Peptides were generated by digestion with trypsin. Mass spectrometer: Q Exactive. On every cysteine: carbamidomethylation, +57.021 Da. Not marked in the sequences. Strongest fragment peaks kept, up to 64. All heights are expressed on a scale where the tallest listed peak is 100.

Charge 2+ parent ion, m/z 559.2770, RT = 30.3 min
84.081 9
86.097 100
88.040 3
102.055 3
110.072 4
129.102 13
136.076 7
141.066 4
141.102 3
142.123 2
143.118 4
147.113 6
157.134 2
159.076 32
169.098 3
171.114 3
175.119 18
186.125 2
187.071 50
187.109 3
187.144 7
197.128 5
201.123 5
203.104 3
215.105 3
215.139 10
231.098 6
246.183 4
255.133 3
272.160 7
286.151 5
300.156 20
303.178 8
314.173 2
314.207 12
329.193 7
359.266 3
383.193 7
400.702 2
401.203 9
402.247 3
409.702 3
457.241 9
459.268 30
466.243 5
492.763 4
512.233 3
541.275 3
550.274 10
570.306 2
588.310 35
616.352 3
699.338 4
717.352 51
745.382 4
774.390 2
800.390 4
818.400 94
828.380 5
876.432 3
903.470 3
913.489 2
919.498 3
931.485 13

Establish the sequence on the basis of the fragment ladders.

Neutral mass 1116.539 Da (precursor m/z 559.2770, 2+).

In the y series, reading runs from the C-terminus and begins at water plus a proton (19.018):
y1 175.119: +156.101 = R
y2 303.178: +128.059 = Q
y3 402.247: +99.069 = V
y4 459.268: +57.021 = G
y5 588.310: +129.042 = E
y6 717.352: +129.042 = E
y7 818.400: +101.048 = T
y8 931.485: +113.085 = L/I
Last y -> MH+ (whole peptide): 186.06 = a gap consistent with W, or A + D, or E + G

The b-ion series, read from the N-terminus, with a start of 1.007 (one proton):
b ion 187.071: +186.064 = a gap consistent with W, or A + D, or E + G
b ion 300.156: +113.085 = L/I
b ion 401.203: +101.047 = T

From these steps alone: [186.064 Da]LTEEGVQR. Read L as L or I.

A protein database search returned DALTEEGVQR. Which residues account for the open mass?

The gap of 186.064 is DA, calculated 186.064.
The whole peptide comes to 1116.541 Da, against 1116.539 measured.

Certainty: 99%
Annotated peaks:
mz,ion
86.097,imm(L/I)
88.040,a1
102.055,imm(E)
159.076,a2
175.119,y1
187.071,b2
187.144,int. LT-CO
197.128,int. LT-H2O
203.104,int. TE-CO
215.139,int. LT
231.098,int. TE
272.160,a3
286.151,y2-NH3
300.156,b3
303.178,y2
383.193,b4-H2O
400.702,y7-H2O^2+
401.203,b4
402.247,y3
409.702,y7^2+
457.241,y8-H2O^2+
459.268,y4
466.243,y8^2+
492.763,y9-H2O^2+
512.233,b5-H2O
550.274,precursor-H2O^2+
588.310,y5
699.338,y6-H2O
717.352,y6
800.390,y7-H2O
818.400,y7
931.485,y8